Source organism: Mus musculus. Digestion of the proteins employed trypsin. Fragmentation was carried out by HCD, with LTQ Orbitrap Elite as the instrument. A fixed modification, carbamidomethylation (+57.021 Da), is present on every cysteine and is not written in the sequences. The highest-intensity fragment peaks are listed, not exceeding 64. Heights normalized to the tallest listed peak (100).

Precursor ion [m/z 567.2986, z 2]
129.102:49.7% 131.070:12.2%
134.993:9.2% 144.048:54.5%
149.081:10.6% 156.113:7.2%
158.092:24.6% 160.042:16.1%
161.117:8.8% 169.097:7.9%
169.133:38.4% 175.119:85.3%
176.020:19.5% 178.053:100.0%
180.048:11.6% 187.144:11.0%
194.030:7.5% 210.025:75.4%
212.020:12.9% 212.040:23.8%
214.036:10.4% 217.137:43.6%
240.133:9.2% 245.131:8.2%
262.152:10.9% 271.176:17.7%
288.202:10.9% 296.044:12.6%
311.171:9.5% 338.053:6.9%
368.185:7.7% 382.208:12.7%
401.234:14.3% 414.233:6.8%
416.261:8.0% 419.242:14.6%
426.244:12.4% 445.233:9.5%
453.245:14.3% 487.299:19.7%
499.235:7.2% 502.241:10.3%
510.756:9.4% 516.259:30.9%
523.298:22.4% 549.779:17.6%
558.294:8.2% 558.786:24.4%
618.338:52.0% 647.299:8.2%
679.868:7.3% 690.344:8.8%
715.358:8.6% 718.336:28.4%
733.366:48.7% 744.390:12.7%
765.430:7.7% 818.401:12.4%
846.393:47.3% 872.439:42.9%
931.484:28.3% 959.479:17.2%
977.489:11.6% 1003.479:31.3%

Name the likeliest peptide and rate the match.
  LMRDMAQLR - 0.99

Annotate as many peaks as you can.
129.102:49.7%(?) 131.070:12.2%(?)
134.993:9.2%(?) 144.048:54.5%(?)
149.081:10.6%(?) 156.113:7.2%(?)
158.092:24.6%(y1-NH3+) 160.042:16.1%(?)
161.117:8.8%(?) 169.097:7.9%(?)
169.133:38.4%(?) 175.119:85.3%(y1+)
176.020:19.5%(?) 178.053:100.0%(?)
180.048:11.6%(?) 187.144:11.0%(?)
194.030:7.5%(?) 210.025:75.4%(?)
212.020:12.9%(?) 212.040:23.8%(?)
214.036:10.4%(?) 217.137:43.6%(a2+)
240.133:9.2%(?) 245.131:8.2%(b2+)
262.152:10.9%(?) 271.176:17.7%(y2-NH3+)
288.202:10.9%(y2+) 296.044:12.6%(?)
311.171:9.5%(?) 338.053:6.9%(?)
368.185:7.7%(?) 382.208:12.7%(?)
401.234:14.3%(b3+) 414.233:6.8%(?)
416.261:8.0%(y3+) 419.242:14.6%(?)
426.244:12.4%(?) 445.233:9.5%(y7++)
453.245:14.3%(?) 487.299:19.7%(y4+)
499.235:7.2%(b4-NH3+) 502.241:10.3%(y8-NH3++)
510.756:9.4%(y8++) 516.259:30.9%(b4+)
523.298:22.4%(?) 549.779:17.6%(?)
558.294:8.2%(precursor-H2O++) 558.786:24.4%(precursor-NH3++)
618.338:52.0%(y5+) 647.299:8.2%(b5+)
679.868:7.3%(?) 690.344:8.8%(a6+)
715.358:8.6%(y6-H2O+) 718.336:28.4%(b6+)
733.366:48.7%(y6+) 744.390:12.7%(?)
765.430:7.7%(?) 818.401:12.4%(a7+)
846.393:47.3%(b7+) 872.439:42.9%(y7-NH3+)
931.484:28.3%(a8+) 959.479:17.2%(b8+)
977.489:11.6%(?) 1003.479:31.3%(y8-NH3+)

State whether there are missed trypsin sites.
The chain stayed uncut after R3, which makes 1.

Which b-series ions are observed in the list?
b2, b3, b4, b5, b6, b7 and b8.

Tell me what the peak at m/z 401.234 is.
At m/z 401.234 the ion is b3+, which denotes the first 3 residues (LMR), charge 1+.